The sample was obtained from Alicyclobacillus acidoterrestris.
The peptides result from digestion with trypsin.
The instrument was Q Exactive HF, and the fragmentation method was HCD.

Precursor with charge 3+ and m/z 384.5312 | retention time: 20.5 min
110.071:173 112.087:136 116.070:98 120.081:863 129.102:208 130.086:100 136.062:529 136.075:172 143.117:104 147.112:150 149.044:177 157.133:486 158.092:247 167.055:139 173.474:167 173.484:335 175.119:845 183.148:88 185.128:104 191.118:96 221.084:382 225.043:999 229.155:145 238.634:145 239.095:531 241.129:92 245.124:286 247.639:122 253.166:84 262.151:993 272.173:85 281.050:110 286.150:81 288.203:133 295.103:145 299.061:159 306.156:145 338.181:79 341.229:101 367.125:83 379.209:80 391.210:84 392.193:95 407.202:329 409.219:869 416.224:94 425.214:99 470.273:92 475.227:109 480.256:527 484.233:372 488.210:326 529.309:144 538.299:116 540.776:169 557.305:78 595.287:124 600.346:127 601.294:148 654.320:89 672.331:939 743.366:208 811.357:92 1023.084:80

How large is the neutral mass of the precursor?
Taking the proton mass 1.00728 off the m/z and then multiplying by 3 gives 1150.572 Da.

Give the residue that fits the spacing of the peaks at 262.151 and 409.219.
The separation is 147.068, consistent with phenylalanine (F) at residue mass 147.068.

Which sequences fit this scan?
AIRESDAFSR (0.99)

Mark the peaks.
imm(R-NH3) = 112.09 | imm(F) = 120.08 | a(2) = 157.13 | y(1)-NH3 = 158.09 | y(1) = 175.12 | b(2) = 185.13 | y(2)-NH3 = 245.12 | y(2) = 262.15 | int RE = 286.15 | b(3) = 341.23 | y(3)-H2O = 391.21 | y(3)-NH3 = 392.19 | y(3) = 409.22 | b(4) = 470.27 | y(8)-H2O²⁺ = 475.23 | y(4) = 480.26 | y(8)²⁺ = 484.23 | int RESD = 488.21 | a(5) = 529.31 | y(9)²⁺ = 540.78 | b(5) = 557.31 | y(5) = 595.29 | b(6)-H2O = 654.32 | b(6) = 672.33 | b(7) = 743.37 | y(7) = 811.36

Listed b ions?
b2, b3, b4, b5, b6 and b7.

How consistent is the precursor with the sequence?
Expected m/z 384.5316; deviation -1.1 ppm.

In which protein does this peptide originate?
YlbF family regulator (K1I37_18225, T0C4L8), residues 13 to 22.

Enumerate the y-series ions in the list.
y1, y2, y3, y4, y5, y7, y8 and y9.